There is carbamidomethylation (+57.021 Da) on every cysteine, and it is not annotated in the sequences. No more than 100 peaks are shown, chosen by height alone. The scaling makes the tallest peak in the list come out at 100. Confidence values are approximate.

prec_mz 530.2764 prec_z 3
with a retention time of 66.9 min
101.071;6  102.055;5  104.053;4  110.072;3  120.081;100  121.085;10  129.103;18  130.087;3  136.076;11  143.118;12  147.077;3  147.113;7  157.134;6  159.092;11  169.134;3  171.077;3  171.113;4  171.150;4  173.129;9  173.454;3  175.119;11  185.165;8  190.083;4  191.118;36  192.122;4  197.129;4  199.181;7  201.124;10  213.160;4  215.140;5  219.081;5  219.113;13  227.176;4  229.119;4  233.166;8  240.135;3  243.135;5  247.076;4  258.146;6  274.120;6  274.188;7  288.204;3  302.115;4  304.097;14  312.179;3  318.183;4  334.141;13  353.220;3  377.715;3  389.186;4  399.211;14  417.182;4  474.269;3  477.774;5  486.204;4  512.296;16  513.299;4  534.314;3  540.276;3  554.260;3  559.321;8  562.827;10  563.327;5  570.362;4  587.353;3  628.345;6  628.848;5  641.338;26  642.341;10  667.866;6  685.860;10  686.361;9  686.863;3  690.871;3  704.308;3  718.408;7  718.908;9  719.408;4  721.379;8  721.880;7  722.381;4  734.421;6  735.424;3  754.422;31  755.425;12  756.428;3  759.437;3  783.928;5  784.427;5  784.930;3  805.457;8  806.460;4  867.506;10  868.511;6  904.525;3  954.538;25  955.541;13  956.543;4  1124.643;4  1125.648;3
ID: FADMGLSILEISHR, secure
Chemical formula: C70H113N19O21S
Calculated mass: 1587.8079 Da
Explained intensity: 71%
Bonds covered: 13 of 13
Neutral mass: 1587.807 Da
Order not fixed by the main ion series: none
Annotated peaks:
  175.119 y1
  312.179 y2
  399.211 y3
  512.296 y4
  641.338 y5
  754.422 y6
  377.715 y6++
  867.506 y7
  954.538 y8
  477.774 y8++
  534.314 y9++
  1124.643 y10
  562.827 y10++
  628.345 y11++
  685.860 y12++
  721.379 y13++
  219.113 b2
  334.141 b3
  704.308 b7-H2O
  191.118 a2
  143.118 GL-CO internal
  171.113 GL internal
  173.129 LS-CO internal
  199.181 IL-CO internal
  201.124 LS internal
  215.140 LE-CO internal
  219.081 DM-CO internal
  227.176 IL internal
  240.135 GLS-H2O internal
  243.135 LE internal
  247.076 DM internal
  258.146 GLS internal
  304.097 DMG internal
  389.186 MGLS internal
  417.182 DMGL internal
  102.055 Imm-E
  104.053 Imm-M
  110.072 Imm-H
  120.081 Imm-F
  121.085 Imm-F M+1
  192.122 a2 M+1
  513.299 y4 M+1
  563.327 y10++ M+1
  628.848 y11++ M+1
  642.341 y5 M+1
  686.361 y12++ M+1
  686.863 y12++ M+2
  721.880 y13++ M+1
  722.381 y13++ M+2
  755.425 y6 M+1
  756.428 y6 M+2
  868.511 y7 M+1
  955.541 y8 M+1
  956.543 y8 M+2
  1125.648 y10 M+1

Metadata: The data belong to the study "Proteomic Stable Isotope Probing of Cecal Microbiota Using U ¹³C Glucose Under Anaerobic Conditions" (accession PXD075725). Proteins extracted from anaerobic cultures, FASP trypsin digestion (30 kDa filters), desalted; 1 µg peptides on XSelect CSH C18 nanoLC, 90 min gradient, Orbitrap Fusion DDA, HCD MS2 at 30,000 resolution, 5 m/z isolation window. The sample: organism: mouse cecal microbiota; treatment: 100% U-13C glucose labelling; medium: deoxygenated M9 medium with 0.3 g/L sodium thioglycolate; setting: anaerobic incubation. enzyme=trypsin. Instrument used: Orbitrap Fusion Lumos. Fragmentation used: HCD.